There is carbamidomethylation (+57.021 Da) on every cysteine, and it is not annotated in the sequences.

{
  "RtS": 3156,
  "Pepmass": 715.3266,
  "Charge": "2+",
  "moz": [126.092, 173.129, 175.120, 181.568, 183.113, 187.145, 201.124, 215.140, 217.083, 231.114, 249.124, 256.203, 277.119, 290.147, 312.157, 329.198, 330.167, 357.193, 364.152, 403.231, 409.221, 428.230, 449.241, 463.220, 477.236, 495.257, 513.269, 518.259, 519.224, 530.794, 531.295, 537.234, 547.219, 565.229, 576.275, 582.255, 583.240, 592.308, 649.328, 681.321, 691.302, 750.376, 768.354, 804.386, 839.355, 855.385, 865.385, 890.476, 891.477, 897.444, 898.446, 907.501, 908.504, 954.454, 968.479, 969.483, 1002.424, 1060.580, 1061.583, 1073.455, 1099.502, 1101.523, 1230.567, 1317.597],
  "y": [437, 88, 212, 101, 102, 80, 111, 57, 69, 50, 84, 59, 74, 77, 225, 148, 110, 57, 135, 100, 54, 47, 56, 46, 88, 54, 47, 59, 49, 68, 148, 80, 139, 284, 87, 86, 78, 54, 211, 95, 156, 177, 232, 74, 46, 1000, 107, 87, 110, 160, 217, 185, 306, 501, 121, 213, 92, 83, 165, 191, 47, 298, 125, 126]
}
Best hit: K[+42.0106]WAYETFGDDR
How sure: probable
Chemical formula: C65H88N16O21
Mass error: +5.3 ppm
Share of listed intensity explained: 15%
Bonds covered: 5 of 10
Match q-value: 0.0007
Protein match: Acetyl-CoA carboxylase (ACC1, Q00955)
Position in protein: 80-90
Organism: Saccharomyces cerevisiae
Observed mass: 1428.639 Da
Marked peaks:
imm K(ac)-NH3: 126.09
y1: 175.12
y2: 290.15
a2: 329.20
b2: 357.19
b3: 428.23
y9²⁺: 537.23
y7: 839.36
y8: 1002.42
y9: 1073.46
Apparently also in the isolation window: LSEFVSSYDLDR/2 at m/z 715.85, with b2 201.12, b3 330.17, y3 403.23, b4 477.24, y4 518.26, y5 681.32, y6 768.35, y7 855.39, y8 954.45, y9 1101.52, y10 1230.57, y11 1317.60

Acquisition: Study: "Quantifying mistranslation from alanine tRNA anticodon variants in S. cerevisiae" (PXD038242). The material is from Saccharomyces cerevisiae. Sample conditions: material: cells; medium: medium lacking leucine and uracil. enzyme=trypsin. Instrument used: Orbitrap Eclipse. Fragmentation used: HCD.